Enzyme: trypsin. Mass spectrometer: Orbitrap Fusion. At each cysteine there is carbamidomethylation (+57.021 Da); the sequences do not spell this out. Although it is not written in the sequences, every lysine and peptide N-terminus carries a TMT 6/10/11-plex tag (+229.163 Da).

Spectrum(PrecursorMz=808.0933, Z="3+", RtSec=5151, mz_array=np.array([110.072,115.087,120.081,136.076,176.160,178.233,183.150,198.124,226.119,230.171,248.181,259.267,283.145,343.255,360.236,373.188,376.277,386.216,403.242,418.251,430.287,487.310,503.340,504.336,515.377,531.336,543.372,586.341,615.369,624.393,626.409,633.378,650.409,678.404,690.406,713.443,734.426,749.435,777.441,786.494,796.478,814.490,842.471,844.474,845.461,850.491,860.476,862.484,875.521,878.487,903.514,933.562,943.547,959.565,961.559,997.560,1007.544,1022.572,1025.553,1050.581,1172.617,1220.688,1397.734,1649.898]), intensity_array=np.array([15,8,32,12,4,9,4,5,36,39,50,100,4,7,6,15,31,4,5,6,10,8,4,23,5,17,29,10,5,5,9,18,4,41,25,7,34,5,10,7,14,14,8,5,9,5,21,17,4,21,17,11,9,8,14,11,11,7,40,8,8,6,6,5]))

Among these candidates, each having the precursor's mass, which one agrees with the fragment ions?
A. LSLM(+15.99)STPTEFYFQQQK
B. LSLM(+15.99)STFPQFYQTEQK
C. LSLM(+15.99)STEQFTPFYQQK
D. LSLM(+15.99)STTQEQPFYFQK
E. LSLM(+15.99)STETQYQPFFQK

Result: B, LSLM(+15.99)STFPQFYQTEQK. How many b and y ions match? 8 for A, 14 for B, 9 for C, 8 for D and 9 for E.

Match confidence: firm, 99%
Peak assignments:
- immonium F, 120.081
- immonium Y, 136.076
- int(PQ-CO), 198.124
- int(PQ), 226.119
- whole tag, 230.171
- b1, 343.255
- int(FPQ), 373.188
- y1, 376.277
- b2, 430.287
- y2-NH3, 487.310
- y2, 504.336
- a3, 515.377
- b3, 543.372
- y3-H2O, 615.369
- b4-CH4SO, 626.409
- y3, 633.378
- b4, 690.406
- b5-CH4SO, 713.443
- y4, 734.426
- b5, 777.441
- b6-CH4SO, 814.490
- y5-H2O, 844.474
- y5-NH3, 845.461
- a6, 850.491
- b6-H2O, 860.476
- y5, 862.484
- b6, 878.487
- b7-CH4SO, 961.559
- a7, 997.560
- b7-H2O, 1007.544
- b7, 1025.553
- y7, 1172.617
- b10, 1397.734